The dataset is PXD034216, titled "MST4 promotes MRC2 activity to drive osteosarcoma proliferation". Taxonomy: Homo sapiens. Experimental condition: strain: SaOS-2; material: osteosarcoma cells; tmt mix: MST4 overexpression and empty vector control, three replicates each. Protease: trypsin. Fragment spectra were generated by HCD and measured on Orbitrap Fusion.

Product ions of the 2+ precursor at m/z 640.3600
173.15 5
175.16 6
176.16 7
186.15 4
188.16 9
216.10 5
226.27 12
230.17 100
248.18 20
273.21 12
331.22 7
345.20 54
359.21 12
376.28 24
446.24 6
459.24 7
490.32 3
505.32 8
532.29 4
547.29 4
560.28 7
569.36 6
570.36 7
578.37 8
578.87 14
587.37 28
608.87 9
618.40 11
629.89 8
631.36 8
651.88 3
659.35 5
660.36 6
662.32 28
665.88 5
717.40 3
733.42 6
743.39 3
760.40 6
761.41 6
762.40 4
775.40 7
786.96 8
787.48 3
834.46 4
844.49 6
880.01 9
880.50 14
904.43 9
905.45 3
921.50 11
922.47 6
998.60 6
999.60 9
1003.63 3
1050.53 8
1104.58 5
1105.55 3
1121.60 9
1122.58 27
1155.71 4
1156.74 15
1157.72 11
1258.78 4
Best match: (+229.16)-ESTDIEK(+229.16)
Match probability: 0.99
Modifications: a TMT 6/10/11-plex tag on the N-terminus and a TMT 6/10/11-plex tag on K7 | Formula: C49[13C]8H96N10[15N]2O20 | Share of listed intensity explained: 36% | From protein: Microtubule-actin cross-linking factor 1, isoforms 1/2/3/4/5 (MACF1, Q9UPN3) | Protein positions: 1456-1462 | Precursor neutral mass: 1278.705 Da | Order not shown by the fragments: none
Ions assigned: y1 (376.28), y2 (505.32), y3 (618.40), y4 (733.42), y5 (834.46), y6 (921.50), b1 (359.21), b2 (446.24), b3 (547.29), b4 (662.32), b5 (775.40), b6 (904.43), a1 (331.22), p-H2O^2 (631.36), whole tag (230.17)